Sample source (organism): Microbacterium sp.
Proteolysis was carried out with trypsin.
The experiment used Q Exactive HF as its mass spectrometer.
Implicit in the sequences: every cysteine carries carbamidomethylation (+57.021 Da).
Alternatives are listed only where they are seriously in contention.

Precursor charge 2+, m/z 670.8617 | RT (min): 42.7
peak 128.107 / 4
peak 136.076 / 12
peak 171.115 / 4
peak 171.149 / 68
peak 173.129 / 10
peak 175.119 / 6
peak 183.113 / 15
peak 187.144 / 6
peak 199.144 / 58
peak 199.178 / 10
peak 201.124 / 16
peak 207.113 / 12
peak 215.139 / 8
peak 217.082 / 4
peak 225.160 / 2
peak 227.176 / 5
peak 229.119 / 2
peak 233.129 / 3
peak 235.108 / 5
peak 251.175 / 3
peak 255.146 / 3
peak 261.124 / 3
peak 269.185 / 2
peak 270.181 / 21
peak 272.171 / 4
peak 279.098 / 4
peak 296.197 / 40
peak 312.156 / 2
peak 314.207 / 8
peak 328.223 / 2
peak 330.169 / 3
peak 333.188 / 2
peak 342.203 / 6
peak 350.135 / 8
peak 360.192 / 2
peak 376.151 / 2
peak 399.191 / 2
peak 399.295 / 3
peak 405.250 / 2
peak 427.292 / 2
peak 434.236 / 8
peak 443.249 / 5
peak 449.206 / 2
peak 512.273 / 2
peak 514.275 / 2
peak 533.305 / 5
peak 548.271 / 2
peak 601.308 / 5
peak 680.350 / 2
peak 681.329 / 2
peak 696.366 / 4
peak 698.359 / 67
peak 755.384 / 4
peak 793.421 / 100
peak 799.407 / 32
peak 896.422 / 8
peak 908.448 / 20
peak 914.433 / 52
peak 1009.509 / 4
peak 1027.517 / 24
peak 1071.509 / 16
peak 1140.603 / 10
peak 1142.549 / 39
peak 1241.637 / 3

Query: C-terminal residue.
The residue is arginine (R).

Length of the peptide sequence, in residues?
The peptide has 14 residues.

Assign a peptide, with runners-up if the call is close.
  VTLLDTPSGGGAPR	99%

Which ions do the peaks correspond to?
175.12 y1; 272.17 y2; 514.28 y6; 601.31 y7; 698.36 y8; 799.41 y9; 914.43 y10; 1027.52 y11; 1140.60 y12; 201.12 b2; 314.21 b3; 427.29 b4; 255.15 y2-17; 680.35 y8-18; 681.33 y8-17; 896.42 y10-18; 449.21 y10-17^2; 1009.51 y11-18; 183.11 b2-18; 296.20 b3-18; 173.13 a2; 399.30 a4; 312.16 int(LDT-18); 328.22 int(TLL); 330.17 int(LDT); 342.20 int(LLD); 443.25 int(TLLD)
Apparently also in the isolation window: VVAYDPYVTSAR [z=2] - 199.14 b2; 270.18 b3; 333.19 y3; 434.24 y4; 533.31 y5; 548.27 b5; 696.37 y6; 793.42 y7; 908.45 y8; 1071.51 y9; 1142.55 y10